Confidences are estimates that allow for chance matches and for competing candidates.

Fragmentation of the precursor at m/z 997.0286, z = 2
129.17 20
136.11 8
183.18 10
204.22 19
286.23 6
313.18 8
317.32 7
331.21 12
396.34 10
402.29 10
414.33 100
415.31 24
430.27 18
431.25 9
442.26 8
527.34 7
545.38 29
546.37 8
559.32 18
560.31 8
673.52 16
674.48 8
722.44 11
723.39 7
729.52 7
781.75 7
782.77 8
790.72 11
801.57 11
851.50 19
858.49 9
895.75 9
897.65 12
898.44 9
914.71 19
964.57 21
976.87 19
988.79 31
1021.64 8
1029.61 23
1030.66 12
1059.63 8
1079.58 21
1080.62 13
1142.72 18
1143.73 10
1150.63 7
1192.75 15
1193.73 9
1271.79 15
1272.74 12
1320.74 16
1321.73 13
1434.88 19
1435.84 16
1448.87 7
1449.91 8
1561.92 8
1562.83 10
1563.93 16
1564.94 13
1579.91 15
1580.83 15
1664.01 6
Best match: KAMVEYEIDLQKMPLGK
Est. probability: 99%
Alternatives: nothing close
Modified residues: none | Calculated mass: 1992.0424 Da | Explained intensity: 84% | Bond coverage: 13 of 16 | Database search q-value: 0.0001 | Source protein: Poly [ADP-ribose] polymerase 1 (PARP1, P09874) | Protein positions: 684-700 | Species: Homo sapiens | Order not shown by the fragments: K1-M3, G16-K17
Interpreted peaks: [(129.17, "y1-H2O"), (136.11, "imm Y"), (183.18, "b2-NH3"), (204.22, "y2"), (313.18, "b3-H2O"), (317.32, "y3"), (331.21, "b3"), (396.34, "y4-H2O"), (402.29, "a4"), (414.33, "y4"), (415.31, "y4 13C"), (430.27, "b4"), (527.34, "y5-H2O"), (545.38, "y5"), (546.37, "y5 13C"), (559.32, "b5"), (560.31, "b5 13C"), (673.52, "y6"), (674.48, "y6 13C"), (722.44, "b6"), (782.77, "y13 2+"), (790.72, "b13 2+"), (801.57, "y7"), (851.50, "b7"), (895.75, "b15 2+"), (897.65, "y8-NH3 or y15 2+"), (914.71, "y8"), (964.57, "b8"), (1029.61, "y9"), (1030.66, "y9 13C"), (1079.58, "b9"), (1080.62, "b9 13C"), (1142.72, "y10"), (1143.73, "y10 13C"), (1192.75, "b10"), (1193.73, "b10 13C"), (1271.79, "y11"), (1272.74, "y11 13C"), (1320.74, "b11"), (1321.73, "b11 13C"), (1434.88, "y12"), (1435.84, "y12 13C"), (1448.87, "b12"), (1449.91, "b12 13C"), (1561.92, "b13-H2O"), (1562.83, "b13-NH3"), (1563.93, "y13"), (1564.94, "y13 13C"), (1579.91, "b13"), (1580.83, "b13 13C")]

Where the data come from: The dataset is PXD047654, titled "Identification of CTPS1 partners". The biological material was derived from Homo sapiens. Recorded for this sample: strain: HEK293T; material: cells; extract: GFP-Trap immunoprecipitate, on-bead tryptic digest. Cleavage enzyme: trypsin. Fragmentation was carried out by HCD, with Orbitrap Fusion as the instrument. Fragment tolerance: 0.5 m/z.